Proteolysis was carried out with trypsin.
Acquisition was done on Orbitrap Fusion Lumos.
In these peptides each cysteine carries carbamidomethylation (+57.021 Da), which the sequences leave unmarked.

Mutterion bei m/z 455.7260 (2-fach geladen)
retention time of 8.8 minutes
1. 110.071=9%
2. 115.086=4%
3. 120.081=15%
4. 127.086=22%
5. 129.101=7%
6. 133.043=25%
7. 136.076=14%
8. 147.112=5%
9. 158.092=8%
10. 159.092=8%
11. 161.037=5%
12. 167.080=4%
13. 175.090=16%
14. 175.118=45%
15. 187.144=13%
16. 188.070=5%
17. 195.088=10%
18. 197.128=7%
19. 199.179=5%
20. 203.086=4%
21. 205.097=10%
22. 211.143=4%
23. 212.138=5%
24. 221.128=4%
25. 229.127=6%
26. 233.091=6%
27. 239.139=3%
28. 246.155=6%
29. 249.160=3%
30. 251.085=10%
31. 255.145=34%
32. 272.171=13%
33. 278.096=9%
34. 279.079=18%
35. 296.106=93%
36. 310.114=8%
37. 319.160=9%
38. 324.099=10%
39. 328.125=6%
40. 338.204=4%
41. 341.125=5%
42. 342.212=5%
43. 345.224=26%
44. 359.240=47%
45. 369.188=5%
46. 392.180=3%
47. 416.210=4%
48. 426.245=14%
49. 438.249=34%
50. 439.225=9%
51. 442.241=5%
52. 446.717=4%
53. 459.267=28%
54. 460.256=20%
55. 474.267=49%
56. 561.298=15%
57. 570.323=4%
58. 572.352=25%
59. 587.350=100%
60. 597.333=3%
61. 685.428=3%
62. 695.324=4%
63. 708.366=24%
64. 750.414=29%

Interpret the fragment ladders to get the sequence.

Charge 2+ and m/z 455.7260 put the neutral mass of the precursor at 909.437 Da.

y series from the C-terminal end, starting value H2O + H+ (19.018):
y1 175.118: +156.100 = R
y2 246.155: +71.037 = A
y3 359.240: +113.085 = L/I
y4 474.267: +115.027 = D
y5 587.350: +113.083 = L/I
y6 750.414: +163.064 = Y
MH+ - last y ion: 160.03 = C(+57.02)

The sequence assigned to this spectrum is CYLDLAR, and its computed mass is 909.438 Da. The ladders do not distinguish L from I.

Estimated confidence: 99%
Identified fragments: 133.043 a1, 136.076 imm Y, 158.092 y1-NH3, 175.118 y1, 229.127 y2-NH3, 246.155 y2, 296.106 a2, 324.099 b2, 342.212 y3-NH3, 359.240 y3, 392.180 int YLD, 446.717 p-H2O²⁺, 474.267 y4, 570.323 y5-NH3, 587.350 y5, 750.414 y6